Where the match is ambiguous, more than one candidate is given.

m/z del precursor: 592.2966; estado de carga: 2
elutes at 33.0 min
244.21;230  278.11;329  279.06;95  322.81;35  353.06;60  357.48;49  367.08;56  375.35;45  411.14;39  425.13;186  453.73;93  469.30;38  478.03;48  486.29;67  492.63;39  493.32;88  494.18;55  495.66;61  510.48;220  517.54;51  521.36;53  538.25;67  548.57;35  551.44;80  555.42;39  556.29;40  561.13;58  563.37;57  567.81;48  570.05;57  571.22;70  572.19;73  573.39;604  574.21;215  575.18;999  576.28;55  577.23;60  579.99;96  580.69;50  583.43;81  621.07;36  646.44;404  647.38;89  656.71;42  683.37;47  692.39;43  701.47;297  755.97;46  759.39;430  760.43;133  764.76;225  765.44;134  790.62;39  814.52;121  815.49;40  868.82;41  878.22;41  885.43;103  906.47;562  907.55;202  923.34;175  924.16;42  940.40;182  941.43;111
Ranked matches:
#1 YNFIC(cam)EIPK	0.99
Modified residues: carbamidomethylation on C5
Chemical formula: C55H82N12O15S
Bond coverage: 5 of 8
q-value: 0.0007
Order not shown by the fragments: Y1-N2, E6-I7, P8-K9
Identified fragments: y2+ at 244.21, b2+ at 278.11, b3+ at 425.13, y7++ at 453.73, y4-NH3+ at 469.30, y4+ at 486.29, b4+ at 538.25, precursor-H2O++ at 583.43, y5+ at 646.44, y5+ 13C at 647.38, y6+ at 759.39, y6+ 13C at 760.43, y7+ at 906.47, y7+ 13C at 907.55, b7-NH3+ at 923.34, b7-NH3+ 13C at 924.16, b7+ at 940.40, b7+ 13C at 941.43

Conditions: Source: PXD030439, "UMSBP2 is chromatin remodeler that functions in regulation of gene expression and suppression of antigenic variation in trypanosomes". Sample: Trypanosoma brucei. The sample: material: cell lysate; treatment: affinity pull-down with TbUMSBP2 bait; extract: high-salt eluate, SDS-PAGE gel band, tryptic digest. Digestion protease: trypsin. The spectra come from LTQ Orbitrap, and fragmentation was by CID. The fragment scans are low resolution (about ±0.5 m/z).